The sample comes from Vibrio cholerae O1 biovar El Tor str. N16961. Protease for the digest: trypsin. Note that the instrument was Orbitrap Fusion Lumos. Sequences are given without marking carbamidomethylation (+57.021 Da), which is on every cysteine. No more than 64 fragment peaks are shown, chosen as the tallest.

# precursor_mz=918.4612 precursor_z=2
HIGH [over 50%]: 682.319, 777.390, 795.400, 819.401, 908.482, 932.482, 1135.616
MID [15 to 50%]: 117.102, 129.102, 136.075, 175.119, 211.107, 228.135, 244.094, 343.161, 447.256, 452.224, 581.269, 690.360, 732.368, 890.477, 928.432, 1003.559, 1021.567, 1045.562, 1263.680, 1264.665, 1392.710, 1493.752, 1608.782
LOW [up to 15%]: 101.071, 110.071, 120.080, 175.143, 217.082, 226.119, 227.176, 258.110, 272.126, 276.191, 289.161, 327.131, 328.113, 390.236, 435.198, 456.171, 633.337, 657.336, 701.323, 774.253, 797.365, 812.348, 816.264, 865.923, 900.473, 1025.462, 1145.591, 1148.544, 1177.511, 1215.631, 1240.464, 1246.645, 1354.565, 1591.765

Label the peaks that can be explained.
101.071 → imm(Q)
136.075 → imm(Y)
175.119 → y1
211.107 → b2-NH3
217.082 → int. DT
227.176 → int. LI
228.135 → b2
244.094 → int. QD
258.110 → int. EQ
289.161 → y2
343.161 → b3
435.198 → y3-NH3
452.224 → y3
581.269 → y4
682.319 → y5
777.390 → y6-H2O
795.400 → y6
890.477 → y7-H2O
908.482 → y7
928.432 → b8
1003.559 → y8-H2O
1021.567 → y8
1135.616 → y9
1246.645 → y10-NH3
1263.680 → y10
1392.710 → y11
1493.752 → y12
1591.765 → y13-NH3
1608.782 → y13

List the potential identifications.
VQDTEQNLIITEYNR
Probability correct: 0.99

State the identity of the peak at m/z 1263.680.
The identity of the m/z 1263.680 peak is y10: the last 10 residues (QNLIITEYNR), charge 1+.

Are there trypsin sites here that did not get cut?
No.

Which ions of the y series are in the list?
y1, y2, y3, y4, y5, y6, y7, y8, y9, y10, y11, y12 and y13.